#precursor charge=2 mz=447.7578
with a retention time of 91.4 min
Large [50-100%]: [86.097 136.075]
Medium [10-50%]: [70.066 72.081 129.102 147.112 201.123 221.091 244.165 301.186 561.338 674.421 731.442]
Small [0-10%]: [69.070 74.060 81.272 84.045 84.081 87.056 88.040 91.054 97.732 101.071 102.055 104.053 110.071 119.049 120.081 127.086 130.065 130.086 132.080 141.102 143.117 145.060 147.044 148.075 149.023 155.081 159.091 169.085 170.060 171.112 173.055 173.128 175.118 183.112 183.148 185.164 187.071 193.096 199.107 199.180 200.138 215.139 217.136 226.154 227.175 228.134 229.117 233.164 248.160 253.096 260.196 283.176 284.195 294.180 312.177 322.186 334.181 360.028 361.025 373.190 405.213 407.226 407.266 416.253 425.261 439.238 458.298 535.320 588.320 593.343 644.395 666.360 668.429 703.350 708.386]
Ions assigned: 147.112 (y1 +K), 244.165 (y2 +P), 301.186 (y3 +G), 561.338 (y5 +LF), 674.421 (y6 +I), 731.442 (y7 +G), 221.091 (b2 +YG), 129.102 (y1-H2O), 130.086 (y1-NH3), 226.154 (y2-H2O), 283.176 (y3-H2O), 193.096 (a2), 439.238 (parent-NH3(2+)), 127.086 (internal GP-CO), 143.117 (internal GI-CO), 155.081 (internal GP), 171.112 (internal GI), 199.180 (internal IL-CO), 227.175 (internal IL), 284.195 (internal GIL), 70.066 (immonium P), 84.081 (immonium K-NH3), 86.097 (immonium L/I), 120.081 (immonium F), 136.075 (immonium Y)
Ranked matches:
1. YGILFGPK [0.99]
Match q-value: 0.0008
Protein: Cysteine-rich protein 2 (Crip2, Q9DCT8)
Location: 179-186
Peptide ends: one end was not made by the enzyme
Residues whose order the peaks leave open: L4-F5

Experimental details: organism=Mus musculus. Experimental condition: material: whole brain; genotype: microglia-specific Grb2 knockout (Cx3cr1-Cre Grb2 fl/fl); health: hydrocephalus. The protease here was trypsin. Setup: Q Exactive Plus, HCD.